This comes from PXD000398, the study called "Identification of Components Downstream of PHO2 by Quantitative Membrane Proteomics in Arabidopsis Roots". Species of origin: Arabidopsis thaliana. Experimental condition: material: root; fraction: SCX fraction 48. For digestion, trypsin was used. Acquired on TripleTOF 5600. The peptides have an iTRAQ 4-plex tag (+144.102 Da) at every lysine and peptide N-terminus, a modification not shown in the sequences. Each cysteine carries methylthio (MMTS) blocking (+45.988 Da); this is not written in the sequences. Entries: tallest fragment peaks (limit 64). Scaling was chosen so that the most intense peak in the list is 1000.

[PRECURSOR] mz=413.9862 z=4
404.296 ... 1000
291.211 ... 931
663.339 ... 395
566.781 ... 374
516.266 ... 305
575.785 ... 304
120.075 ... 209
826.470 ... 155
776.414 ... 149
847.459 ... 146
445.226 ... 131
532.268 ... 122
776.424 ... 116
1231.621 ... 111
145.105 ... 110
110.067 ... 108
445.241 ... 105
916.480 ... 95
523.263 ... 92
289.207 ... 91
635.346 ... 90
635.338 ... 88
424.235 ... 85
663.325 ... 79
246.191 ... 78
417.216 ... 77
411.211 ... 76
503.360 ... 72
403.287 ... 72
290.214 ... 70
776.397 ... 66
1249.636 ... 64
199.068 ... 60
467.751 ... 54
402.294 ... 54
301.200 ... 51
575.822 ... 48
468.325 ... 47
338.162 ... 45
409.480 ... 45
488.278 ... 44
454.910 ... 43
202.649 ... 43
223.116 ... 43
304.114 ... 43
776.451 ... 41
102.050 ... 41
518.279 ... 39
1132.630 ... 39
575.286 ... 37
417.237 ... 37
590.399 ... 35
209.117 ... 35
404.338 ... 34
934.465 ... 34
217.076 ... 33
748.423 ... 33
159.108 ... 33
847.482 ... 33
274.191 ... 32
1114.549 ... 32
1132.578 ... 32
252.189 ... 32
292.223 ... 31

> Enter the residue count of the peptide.
Residue count: 12.

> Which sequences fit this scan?
YHAFLASESVIK
How sure: very high

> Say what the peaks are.
291.21 y1 | 404.30 y2 | 503.36 y3 | 252.19 y3^2 | 590.40 y4 | 445.23 b2 | 223.12 b2^2 | 516.27 b3 | 663.34 b4 | 776.42 b5 | 847.46 b6 | 424.24 b6^2 | 467.75 b7^2 | 532.27 b8^2 | 575.79 b9^2 | 1249.64 b10 | 274.19 y1-17 | 916.48 b7-18 | 523.26 b8-18^2 | 566.78 b9-18^2 | 1231.62 b10-18 | 417.24 a2 | 488.28 a3 | 635.34 a4 | 748.42 a5 | 409.48 p-18^4 | 304.11 int. SES

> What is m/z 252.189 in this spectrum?
Ion: y3^2. m/z: 252.189. Corresponds to the last 3 residues (VIK), charge 2+.